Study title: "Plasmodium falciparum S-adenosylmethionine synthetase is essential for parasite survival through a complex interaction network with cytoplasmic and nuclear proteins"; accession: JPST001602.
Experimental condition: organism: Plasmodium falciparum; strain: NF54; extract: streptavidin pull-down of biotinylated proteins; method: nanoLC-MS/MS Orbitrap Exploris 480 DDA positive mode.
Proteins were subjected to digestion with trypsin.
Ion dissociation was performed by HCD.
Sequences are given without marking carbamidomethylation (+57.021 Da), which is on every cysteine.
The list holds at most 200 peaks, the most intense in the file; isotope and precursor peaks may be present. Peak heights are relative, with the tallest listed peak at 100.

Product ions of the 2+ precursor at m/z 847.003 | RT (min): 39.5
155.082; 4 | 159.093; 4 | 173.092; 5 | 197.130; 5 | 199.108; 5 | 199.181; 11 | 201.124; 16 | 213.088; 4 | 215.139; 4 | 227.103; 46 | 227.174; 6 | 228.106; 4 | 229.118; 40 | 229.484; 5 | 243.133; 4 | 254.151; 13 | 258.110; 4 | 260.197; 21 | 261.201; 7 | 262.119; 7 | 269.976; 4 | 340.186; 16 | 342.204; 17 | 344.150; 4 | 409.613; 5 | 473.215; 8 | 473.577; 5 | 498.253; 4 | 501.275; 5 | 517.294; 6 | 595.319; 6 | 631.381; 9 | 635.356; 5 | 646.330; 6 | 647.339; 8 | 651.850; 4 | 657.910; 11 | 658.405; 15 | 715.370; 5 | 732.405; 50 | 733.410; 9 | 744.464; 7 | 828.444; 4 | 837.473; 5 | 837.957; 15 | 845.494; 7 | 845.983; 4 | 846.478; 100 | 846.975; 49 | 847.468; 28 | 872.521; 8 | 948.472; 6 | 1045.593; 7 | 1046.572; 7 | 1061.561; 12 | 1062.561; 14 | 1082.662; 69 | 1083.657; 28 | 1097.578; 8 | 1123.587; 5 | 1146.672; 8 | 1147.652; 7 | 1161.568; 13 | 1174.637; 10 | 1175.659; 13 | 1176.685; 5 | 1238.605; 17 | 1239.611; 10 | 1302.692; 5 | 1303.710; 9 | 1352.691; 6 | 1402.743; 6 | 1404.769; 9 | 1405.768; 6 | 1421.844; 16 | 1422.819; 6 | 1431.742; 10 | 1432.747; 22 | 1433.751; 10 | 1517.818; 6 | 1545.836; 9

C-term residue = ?
Lysine (K).

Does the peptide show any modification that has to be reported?
The answer is no.

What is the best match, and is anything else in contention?
ATVPEIPIQINSGLLK 99%

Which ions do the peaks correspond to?
155.082 b2-H2O | 173.092 b2 | 254.151 b3-H2O | 260.197 y2 | 261.201 y2 M+1 | 340.186 internal-PEI | 498.253 b5 | 631.381 y6 | 744.464 y7 | 872.521 y8 | 1045.593 b10-NH3 | 1082.662 y10 | 1083.657 y10 M+1 | 1176.685 b11 | 1302.692 b13-H2O | 1303.710 b13-NH3 | 1421.844 y13
Further peaks fit a co-eluting peptide: VELIDDYLPNNFIK, charge 2, m/z 846.95; its peaks: 229.118 b2 | 342.204 b3 | 635.356 y5 | 732.405 y6 | 845.494 y7 | 1123.587 y9 | 1238.605 y10